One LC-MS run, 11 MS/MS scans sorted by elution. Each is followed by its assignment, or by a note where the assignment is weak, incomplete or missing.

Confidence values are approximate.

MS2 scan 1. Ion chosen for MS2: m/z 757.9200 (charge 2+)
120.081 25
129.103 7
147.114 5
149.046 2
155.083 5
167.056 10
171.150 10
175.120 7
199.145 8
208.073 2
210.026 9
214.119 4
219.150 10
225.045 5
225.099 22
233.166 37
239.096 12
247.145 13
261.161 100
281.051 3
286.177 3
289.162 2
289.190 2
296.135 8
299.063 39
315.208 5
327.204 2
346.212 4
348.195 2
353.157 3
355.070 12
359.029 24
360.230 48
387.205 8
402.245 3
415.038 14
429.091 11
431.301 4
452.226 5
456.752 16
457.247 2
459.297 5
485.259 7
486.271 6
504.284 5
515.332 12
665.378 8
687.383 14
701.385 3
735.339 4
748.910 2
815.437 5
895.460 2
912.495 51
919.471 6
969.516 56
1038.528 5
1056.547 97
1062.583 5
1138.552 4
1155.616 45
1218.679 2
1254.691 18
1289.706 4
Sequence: no confident match

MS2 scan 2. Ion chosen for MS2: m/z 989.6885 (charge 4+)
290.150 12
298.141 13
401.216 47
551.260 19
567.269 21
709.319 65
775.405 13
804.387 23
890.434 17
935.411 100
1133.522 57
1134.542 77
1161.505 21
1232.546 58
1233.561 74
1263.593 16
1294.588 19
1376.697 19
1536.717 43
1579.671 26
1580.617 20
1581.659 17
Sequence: HVEVDEPEPEAPEAADQTTASAVDSDEPEENINFDR at M+3 (prob. 60%); other (prob. 40%)
Labelled peaks:
- 290.15: y2
- 298.14: int(PEA)
- 551.26: y4
- 567.27: y9++
- 709.32: b6
- 935.41: b8
- 1133.52: y9
- 1161.51: b10
- 1232.55: b11
- 1579.67: y13

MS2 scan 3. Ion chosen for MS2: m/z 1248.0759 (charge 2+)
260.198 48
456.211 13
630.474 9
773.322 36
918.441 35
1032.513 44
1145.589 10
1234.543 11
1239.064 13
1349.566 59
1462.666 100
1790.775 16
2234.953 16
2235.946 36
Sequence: RFEAGELDSNDDIPTEQMADLK at M+1 (prob. 60%); other (prob. 40%)
Labelled peaks:
- 260.20: y2
- 456.21: int(PTEQ)
- 918.44: b8
- 1032.51: y9
- 1145.59: y10
- 1234.54: b11
- 1239.06: parent-NH3++
- 1349.57: b12
- 1462.67: b13
- 2234.95: b20
- 2235.95: b20 13C

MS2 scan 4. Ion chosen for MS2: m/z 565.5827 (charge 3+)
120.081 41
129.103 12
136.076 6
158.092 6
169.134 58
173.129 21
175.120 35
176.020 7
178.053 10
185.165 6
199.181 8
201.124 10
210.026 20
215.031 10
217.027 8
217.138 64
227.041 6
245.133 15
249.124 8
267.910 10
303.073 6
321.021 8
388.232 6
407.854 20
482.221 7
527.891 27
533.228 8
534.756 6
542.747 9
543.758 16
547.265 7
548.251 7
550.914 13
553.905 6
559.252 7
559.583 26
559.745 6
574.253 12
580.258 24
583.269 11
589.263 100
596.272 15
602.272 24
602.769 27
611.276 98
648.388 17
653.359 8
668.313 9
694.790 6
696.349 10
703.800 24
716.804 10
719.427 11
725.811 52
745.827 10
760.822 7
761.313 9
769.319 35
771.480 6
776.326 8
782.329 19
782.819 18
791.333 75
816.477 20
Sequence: IMNDPFVGSLTFC[+57.0215]R and a calcium ion in place of two protons (+37.947 Da), position not fixed by the fragments (prob. 40%); other (prob. 60%)
Labelled peaks:
- 120.08: imm(F)
- 158.09: y1-NH3
- 175.12: y1
- 217.14: a2
- 245.13: b2
- 482.22: y3
- 527.89: y13+++
- 559.58: parent-H2O+++
- 583.27: y4
- 696.35: y5
- 716.80: y12-H2O++
- 725.81: y12++
- 782.33: y13-H2O++
- 782.82: y13-NH3++
- 791.33: y13++

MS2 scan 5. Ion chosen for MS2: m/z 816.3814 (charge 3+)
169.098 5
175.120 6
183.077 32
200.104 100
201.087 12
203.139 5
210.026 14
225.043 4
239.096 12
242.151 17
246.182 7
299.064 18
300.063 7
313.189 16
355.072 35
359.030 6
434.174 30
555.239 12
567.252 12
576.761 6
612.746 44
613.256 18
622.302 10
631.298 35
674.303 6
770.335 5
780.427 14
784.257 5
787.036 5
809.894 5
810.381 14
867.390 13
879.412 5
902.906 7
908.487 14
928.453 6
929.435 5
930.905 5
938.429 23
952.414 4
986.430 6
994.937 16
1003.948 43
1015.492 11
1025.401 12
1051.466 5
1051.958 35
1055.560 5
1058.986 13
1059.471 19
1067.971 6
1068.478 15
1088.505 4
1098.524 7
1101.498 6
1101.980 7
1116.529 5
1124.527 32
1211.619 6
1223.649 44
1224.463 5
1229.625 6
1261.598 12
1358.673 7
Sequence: AQLQMAADIEDPAFQSSFNVVK plus a potassium ion in place of a proton (+37.956 Da), site not determined (prob. 90%)
Labelled peaks:
- 169.10: int(PA)
- 183.08: b2-NH3
- 200.10: b2
- 242.15: int(QL)
- 246.18: y2
- 313.19: b3
- 780.43: y7
- 809.89: y14++
- 810.38: parent-H2O+++
- 867.39: y15++
- 902.91: y16++
- 908.49: y8
- 929.44: y17-H2O++
- 938.43: y17++
- 994.94: y18-H2O++
- 1003.95: y18++
- 1055.56: y9
- 1058.99: y19-H2O++
- 1059.47: y19-NH3++
- 1067.97: y19++
- 1124.53: y20++
- 1223.65: y11

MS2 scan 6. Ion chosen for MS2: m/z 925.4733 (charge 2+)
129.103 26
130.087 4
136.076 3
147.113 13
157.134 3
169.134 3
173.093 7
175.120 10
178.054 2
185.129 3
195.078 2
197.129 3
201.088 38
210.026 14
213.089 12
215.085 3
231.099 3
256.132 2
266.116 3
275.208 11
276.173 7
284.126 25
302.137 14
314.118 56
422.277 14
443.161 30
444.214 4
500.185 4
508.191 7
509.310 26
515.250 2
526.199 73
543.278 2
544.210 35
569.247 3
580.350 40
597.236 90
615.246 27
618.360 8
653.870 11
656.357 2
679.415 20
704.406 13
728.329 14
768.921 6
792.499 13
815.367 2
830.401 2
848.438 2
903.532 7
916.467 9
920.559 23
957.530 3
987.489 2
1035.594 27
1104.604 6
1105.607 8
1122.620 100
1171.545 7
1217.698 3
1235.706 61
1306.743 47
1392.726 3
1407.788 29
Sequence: C[+39.9949]VAETALSDQLVASFKK (prob. 70%); other (prob. 30%)
Labelled peaks:
- 129.10: y1-H2O
- 130.09: y1-NH3
- 147.11: y1
- 157.13: int(AL-CO)
- 173.09: int(TA)
- 185.13: int(AL)
- 201.09: int(AE)
- 213.09: int(ET-H2O)
- 215.09: a2
- 231.10: int(ET)
- 275.21: y2
- 276.17: int(FK)
- 284.13: int(AET-H2O)
- 302.14: int(AET)
- 314.12: b3
- 422.28: y3
- 443.16: b4
- 444.21: int(LSDQ)
- 509.31: y4
- 526.20: b5-H2O
- 544.21: b5
- 580.35: y5
- 597.24: b6-H2O
- 615.25: b6
- 618.36: y11++
- 653.87: y12++
- 679.42: y6
- 704.41: y13++
- 728.33: b7
- 768.92: y14++
- 792.50: y7
- 815.37: b8
- 903.53: y8-NH3
- 916.47: parent-H2O++
- 920.56: y8
- 1035.59: y9
- 1104.60: y10-H2O
- 1105.61: y10-H2O 13C
- 1122.62: y10
- 1171.55: b11
- 1217.70: y11-H2O
- 1235.71: y11
- 1306.74: y12
- 1407.79: y13

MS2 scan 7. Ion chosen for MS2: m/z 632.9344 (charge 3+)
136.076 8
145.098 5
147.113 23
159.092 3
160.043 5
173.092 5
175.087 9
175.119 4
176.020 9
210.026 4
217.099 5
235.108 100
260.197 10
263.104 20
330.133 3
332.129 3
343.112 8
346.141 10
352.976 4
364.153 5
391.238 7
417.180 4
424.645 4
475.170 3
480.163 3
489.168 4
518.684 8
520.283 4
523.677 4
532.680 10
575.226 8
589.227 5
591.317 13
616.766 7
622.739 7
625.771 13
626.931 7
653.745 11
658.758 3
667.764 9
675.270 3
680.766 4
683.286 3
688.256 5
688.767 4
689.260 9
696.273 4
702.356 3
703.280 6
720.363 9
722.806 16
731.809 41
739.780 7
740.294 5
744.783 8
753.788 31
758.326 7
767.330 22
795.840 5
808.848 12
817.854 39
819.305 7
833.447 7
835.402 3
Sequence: DFTAPDYSELEAEMLK and a calcium ion in place of two protons (+37.947 Da), position not fixed by the fragments (prob. 90%)
Labelled peaks:
- 136.08: imm(Y)
- 145.10: int(TA-CO)
- 147.11: y1
- 173.09: int(TA)
- 235.11: a2
- 260.20: y2
- 263.10: b2
- 330.13: int(EAE)
- 332.13: int(AEM)
- 346.14: b3-H2O
- 364.15: b3
- 391.24: y3
- 417.18: b4-H2O
- 520.28: y4
- 591.32: y5
- 626.93: parent-H2O+++
- 683.29: y11++
- 702.36: y6-H2O
- 720.36: y6
- 722.81: y12-H2O++
- 731.81: y12++
- 758.33: y13-H2O++
- 767.33: y13++
- 808.85: y14-H2O++
- 817.85: y14++
- 833.45: y7

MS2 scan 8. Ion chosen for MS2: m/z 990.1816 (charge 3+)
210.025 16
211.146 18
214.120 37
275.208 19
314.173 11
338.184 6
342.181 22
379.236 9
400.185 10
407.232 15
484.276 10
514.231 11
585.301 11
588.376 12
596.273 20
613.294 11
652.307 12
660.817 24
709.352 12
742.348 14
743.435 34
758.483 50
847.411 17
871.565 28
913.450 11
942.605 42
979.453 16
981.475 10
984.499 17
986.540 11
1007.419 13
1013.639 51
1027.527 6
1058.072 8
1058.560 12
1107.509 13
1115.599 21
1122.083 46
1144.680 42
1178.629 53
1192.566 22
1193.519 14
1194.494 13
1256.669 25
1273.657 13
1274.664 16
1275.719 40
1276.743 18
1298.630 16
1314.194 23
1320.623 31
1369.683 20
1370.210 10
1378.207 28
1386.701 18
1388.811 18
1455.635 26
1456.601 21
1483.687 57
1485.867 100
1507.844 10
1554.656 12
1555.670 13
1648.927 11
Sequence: unassigned

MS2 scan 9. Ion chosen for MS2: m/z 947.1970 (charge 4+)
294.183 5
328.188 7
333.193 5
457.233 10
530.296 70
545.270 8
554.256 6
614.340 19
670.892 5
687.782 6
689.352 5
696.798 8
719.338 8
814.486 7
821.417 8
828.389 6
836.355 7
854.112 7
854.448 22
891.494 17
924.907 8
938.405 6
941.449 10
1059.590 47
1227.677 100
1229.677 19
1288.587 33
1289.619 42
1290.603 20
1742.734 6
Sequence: EADDADFGREGAASMFAMGEGGTGIIPAPAGDAQILFK at M+2 (prob. 55%); other (prob. 45%)
Labelled peaks:
- 294.18: y2
- 530.30: y10++
- 614.34: y12++
- 670.89: y13++
- 687.78: b14-H2O++
- 696.80: b14++
- 891.49: y8
- 1059.59: y10
- 1227.68: y12

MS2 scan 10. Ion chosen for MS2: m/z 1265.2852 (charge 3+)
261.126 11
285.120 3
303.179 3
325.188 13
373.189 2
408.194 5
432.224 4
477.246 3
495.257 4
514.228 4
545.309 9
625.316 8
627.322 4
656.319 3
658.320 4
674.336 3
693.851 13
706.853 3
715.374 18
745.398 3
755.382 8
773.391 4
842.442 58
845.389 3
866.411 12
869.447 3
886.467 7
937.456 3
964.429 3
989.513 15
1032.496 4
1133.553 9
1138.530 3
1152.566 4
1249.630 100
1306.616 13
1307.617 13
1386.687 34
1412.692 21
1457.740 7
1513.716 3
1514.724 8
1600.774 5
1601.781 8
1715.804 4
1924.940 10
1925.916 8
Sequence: EAMLQTVLGGYGTIGNDFPINSTYPYFPAEIEQR at M+2 (prob. 75%); EAMLQTVLGGYGTIGNDFPIN[+0.9840]STYPYFPAEIEQR at M+1 (prob. 15%)
Either deamidation, or the instrument picked a heavier isotope.
Labelled peaks (first sequence):
- 261.13: int(YP)
- 303.18: y2
- 325.19: int(PIN)
- 373.19: y6++
- 408.19: int(PYF)
- 432.22: y3
- 495.26: y8++
- 545.31: y4
- 625.32: y10++
- 656.32: b6-H2O
- 674.34: y5
- 706.85: y11++
- 745.40: y6
- 755.38: b7-H2O
- 773.39: b7
- 842.44: y7
- 869.45: b8-NH3
- 886.47: b8
- 989.51: y8
- 1152.57: y9
- 1249.63: y10
- 1306.62: y23-NH3++
- 1412.69: y11
- 1513.72: y12
- 1514.72: y12 13C
- 1600.77: y13
- 1601.78: y29-NH3++
- 1924.94: y16

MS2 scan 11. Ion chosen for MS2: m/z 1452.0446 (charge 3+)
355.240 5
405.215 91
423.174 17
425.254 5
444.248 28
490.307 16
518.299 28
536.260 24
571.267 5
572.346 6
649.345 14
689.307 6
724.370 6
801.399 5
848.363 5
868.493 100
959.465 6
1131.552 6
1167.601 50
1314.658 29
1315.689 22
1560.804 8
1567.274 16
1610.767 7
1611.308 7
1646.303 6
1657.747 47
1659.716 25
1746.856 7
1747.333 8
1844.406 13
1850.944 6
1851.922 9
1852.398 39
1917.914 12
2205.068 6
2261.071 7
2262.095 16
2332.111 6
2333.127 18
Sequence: YQLIMPDSIASPEFWQ[+0.9840]IAGPAGEGTMFVFPSDPQAKPEAK at M+2 (prob. 90%)
Molecular formula: C200H295N45O60S2
Residues whose order the peaks leave open: Y1-L3, P6-I9, P12-I17, G19-M26, F27-V28, P30-D32, P33-A35, P37-K40
Labelled peaks:
- 405.22: b3
- 425.25: int(PQAK)
- 444.25: y4
- 490.31: a4
- 518.30: b4
- 572.35: y5
- 649.35: b5
- 868.49: y8
- 1167.60: y11
- 1314.66: y12
- 1560.80: y14
- 1567.27: y29++
- 1610.77: y30++
- 1646.30: y31++
- 1852.40: y35++
- 1917.91: y36++
- 2261.07: y22
- 2332.11: y23
- 2333.13: y23 13C

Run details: The protein sample was treated with trypsin for digestion. Data acquired on Q Exactive.